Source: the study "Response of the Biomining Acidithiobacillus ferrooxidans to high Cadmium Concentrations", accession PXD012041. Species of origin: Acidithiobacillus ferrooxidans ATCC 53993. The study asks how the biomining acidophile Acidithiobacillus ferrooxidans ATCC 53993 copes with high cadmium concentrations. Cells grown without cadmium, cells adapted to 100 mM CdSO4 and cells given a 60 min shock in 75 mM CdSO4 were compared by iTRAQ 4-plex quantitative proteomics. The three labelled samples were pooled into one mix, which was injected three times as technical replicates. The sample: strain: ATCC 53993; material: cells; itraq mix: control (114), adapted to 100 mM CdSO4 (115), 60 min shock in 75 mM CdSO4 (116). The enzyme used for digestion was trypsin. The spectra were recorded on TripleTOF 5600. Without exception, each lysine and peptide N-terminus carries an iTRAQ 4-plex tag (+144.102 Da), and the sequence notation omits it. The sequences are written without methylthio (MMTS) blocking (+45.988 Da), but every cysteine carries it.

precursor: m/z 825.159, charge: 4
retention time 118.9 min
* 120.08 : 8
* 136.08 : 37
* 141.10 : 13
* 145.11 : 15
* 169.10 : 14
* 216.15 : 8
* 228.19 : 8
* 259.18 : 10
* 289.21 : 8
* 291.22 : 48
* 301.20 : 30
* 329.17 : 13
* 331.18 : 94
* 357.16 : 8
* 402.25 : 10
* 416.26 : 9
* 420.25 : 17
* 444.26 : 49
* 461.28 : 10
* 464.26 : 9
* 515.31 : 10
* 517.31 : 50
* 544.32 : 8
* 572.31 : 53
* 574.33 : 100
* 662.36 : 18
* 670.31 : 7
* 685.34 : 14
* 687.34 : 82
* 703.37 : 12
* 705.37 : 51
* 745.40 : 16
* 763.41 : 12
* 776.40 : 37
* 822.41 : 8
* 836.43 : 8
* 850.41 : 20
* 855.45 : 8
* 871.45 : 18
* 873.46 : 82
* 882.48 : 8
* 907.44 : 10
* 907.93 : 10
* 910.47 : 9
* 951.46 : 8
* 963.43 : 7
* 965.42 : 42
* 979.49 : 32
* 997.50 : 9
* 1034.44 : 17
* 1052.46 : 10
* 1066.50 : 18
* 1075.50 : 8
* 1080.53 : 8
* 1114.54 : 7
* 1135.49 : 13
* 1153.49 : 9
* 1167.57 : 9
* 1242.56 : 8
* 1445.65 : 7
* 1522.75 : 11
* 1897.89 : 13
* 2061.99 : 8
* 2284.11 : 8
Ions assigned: 291.22 y1 | 420.25 y2 | 517.31 y3 | 574.33 y4 | 705.37 y5 | 776.40 y6 | 873.46 y7 | 216.15 b1 | 331.18 b2 | 444.26 b3 | 572.31 b4 | 687.34 b5 | 850.41 b6 | 907.44 b13++ | 2061.99 b15 | 402.25 y2-H2O | 855.45 y7-H2O | 670.31 b5-NH3 | 1034.44 b8-NH3 | 1135.49 b9-NH3 | 1897.89 b14-NH3 | 1066.50 b16-NH3++ | 416.26 a3 | 544.32 a4 | 822.41 a6 | 169.10 int PA | 662.36 int PKYE | 763.41 int PKYET | 120.08 Imm-F | 136.08 Imm-Y
Putative IDs:
- ADIQDYNSTPKYETFSYLPAMGPEK [99%]
Mods: only the fixed ones; Explained intensity: 69%; Backbone bonds with an ion: 15 of 24; Precursor neutral mass: 3296.607 Da; Residues the ladder does not order: N7-E13, T14-F15, S16-L18